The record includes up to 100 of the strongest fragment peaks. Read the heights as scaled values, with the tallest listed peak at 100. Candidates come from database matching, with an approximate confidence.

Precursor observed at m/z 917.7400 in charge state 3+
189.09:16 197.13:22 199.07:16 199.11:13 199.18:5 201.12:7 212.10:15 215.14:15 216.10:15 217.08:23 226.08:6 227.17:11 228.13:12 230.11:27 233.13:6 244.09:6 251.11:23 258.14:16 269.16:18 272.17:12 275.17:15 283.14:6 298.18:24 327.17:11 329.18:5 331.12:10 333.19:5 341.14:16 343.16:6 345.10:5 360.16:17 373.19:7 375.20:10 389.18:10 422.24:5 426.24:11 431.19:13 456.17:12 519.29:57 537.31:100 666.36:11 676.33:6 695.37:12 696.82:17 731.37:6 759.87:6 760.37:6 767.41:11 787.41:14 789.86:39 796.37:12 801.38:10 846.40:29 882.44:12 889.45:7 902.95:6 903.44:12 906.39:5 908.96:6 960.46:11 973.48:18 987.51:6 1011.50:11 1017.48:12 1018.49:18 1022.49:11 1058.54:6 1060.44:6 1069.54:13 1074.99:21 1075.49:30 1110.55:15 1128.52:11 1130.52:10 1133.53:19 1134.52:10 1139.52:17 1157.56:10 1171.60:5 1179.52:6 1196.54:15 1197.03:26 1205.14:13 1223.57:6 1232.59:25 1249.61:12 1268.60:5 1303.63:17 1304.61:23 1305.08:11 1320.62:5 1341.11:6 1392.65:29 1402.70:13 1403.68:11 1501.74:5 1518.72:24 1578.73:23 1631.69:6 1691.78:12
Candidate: AASEN(deam)EDNDILWC(cam)VNHDTFPFQK (prob. 75%); or AASENEDNDILWC(cam)VNHDTFPFQK picked at isotope +1 (prob. 20%)
Protein match: Nuclear pore complex protein Nup155 (NUP155, O75694) | Location: 421-443 | Organism: Homo sapiens
What each peak is for the first candidate:
  519.29 y4
  789.86 y12(2+)
  1075.49 y17(2+) isotope
  846.40 y13(2+)
  1392.65 y11
  230.11 b3
  1197.03 y19(2+)
  1232.59 y10
  1578.73 y12
  1074.99 y17(2+)
  1133.53 y9
  696.82 y11(2+)
  1139.52 y18(2+)
  341.14 b4-H2O
  258.14 y2-NH3
  275.17 y2
  212.10 b3-H2O
  1017.48 y16(2+)
  882.44 y7
  903.44 y14(2+) isotope
  1691.78 y13
  456.17 b5-H2O
  767.41 y6
  666.36 y5
  960.46 y15(2+)
  1305.08 y21(2+)
  1130.52 y18-H2O(2+)
  375.20 y6-H2O(2+)
  373.19 internal PFQ
  343.16 internal NDI
  902.95 y14(2+)
  345.10 internal DND
  422.24 y3

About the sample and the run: The sample originates from Homo sapiens. Sample conditions: material: cultured cells; medium: RPMI 1640 with 10% fetal calf serum. Ion dissociation was performed by HCD.